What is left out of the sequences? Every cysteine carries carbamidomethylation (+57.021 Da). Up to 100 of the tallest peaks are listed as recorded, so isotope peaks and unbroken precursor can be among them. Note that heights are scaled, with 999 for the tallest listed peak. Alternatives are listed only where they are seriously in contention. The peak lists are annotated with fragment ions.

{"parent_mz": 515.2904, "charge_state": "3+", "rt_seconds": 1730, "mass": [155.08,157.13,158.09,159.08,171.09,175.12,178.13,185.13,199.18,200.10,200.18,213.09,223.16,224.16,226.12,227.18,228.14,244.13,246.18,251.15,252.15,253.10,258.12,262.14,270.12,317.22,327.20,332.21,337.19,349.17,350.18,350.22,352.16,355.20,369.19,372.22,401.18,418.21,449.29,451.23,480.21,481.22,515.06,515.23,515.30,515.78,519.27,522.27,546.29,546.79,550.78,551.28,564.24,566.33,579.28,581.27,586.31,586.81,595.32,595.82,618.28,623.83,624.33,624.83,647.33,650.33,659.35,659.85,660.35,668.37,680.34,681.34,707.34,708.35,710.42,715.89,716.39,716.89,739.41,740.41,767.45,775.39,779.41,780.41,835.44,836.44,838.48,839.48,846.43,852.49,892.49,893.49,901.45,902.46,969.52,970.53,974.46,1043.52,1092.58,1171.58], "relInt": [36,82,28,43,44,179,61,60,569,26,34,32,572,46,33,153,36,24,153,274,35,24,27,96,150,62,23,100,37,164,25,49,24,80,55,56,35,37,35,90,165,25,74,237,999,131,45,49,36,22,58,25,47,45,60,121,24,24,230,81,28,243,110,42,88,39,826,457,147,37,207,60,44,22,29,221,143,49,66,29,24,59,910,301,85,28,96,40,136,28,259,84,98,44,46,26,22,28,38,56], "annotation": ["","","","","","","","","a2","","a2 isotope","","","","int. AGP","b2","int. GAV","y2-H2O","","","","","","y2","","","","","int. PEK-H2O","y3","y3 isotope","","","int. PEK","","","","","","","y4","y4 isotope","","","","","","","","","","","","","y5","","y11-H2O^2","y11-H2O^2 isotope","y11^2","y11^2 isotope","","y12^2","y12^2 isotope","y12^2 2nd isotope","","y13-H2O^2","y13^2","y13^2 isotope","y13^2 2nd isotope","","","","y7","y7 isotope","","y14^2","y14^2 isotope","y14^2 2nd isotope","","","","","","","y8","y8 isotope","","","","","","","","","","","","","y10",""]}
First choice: IIAGPEKKGAVMSDK (0.99)
Mods: none
Elemental formula: C67H118N18O21S
Calculated mass: 1542.8440 Da
Precursor mass error: +3.5 ppm
Explained intensity: 38%
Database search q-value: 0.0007
Source protein: AAA+ ATPase domain-containing protein (CHLRE_12g485800v5, A8IL08)
Species: Chlamydomonas reinhardtii
Apparently also in the isolation window: HIVVYGADR (2+, m/z 515.28): y1 175.12, b2 251.15, b3 350.22, y4 418.21, b4 449.29, y5 581.27, y6 680.34, b7 740.41, y7 779.41, y8 892.49

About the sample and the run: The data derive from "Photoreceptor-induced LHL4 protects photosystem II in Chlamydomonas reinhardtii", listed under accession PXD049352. Sample source (organism): Chlamydomonas reinhardtii. Protease: trypsin. Mass spectrometer used: Orbitrap Exploris 480.